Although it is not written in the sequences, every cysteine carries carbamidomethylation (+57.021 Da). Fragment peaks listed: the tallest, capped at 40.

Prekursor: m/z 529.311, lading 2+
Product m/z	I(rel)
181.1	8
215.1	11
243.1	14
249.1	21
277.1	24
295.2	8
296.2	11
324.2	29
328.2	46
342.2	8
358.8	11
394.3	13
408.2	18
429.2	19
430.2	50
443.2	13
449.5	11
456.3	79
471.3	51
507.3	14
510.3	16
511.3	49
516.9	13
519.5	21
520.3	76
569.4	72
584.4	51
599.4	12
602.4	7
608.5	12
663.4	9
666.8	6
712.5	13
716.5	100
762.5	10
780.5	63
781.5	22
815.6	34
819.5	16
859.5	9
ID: ELVFLQFR(+6)
Estimated confidence: near certain
Modified residues: a heavy SILAC label on R8
Chemical formula: C45[13C]6H78N12O12
Monoisotopic mass: 1056.6063 Da
Matched intensity: 59%
Cleavages seen: 6 of 7
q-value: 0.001
Protein match: Proton-activated chloride channel (PACC1, Q9H813)
Location: 181-188
Organism: Homo sapiens
Neutral mass: 1056.607 Da
Peak labels: [(181.1, "y1"), (215.1, "a2"), (243.1, "b2"), (324.2, "b3-H2O"), (328.2, "y2"), (342.2, "b3"), (358.8, "y5++"), (408.2, "y6++"), (456.3, "y3"), (471.3, "b4-H2O"), (520.3, "precursor-H2O++"), (569.4, "y4"), (584.4, "b5-H2O"), (602.4, "b5"), (712.5, "b6-H2O"), (716.5, "y5"), (815.6, "y6"), (859.5, "b7-H2O")]

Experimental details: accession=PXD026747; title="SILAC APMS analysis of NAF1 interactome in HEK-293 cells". Origin (species): Homo sapiens. Experimental condition: strain: Flp-In T-REx 293; material: cells; time: 3 h induction. Protein cleavage by trypsin. The measurements were made on LTQ Orbitrap Elite. The fragment scans are low resolution (about ±0.5 m/z).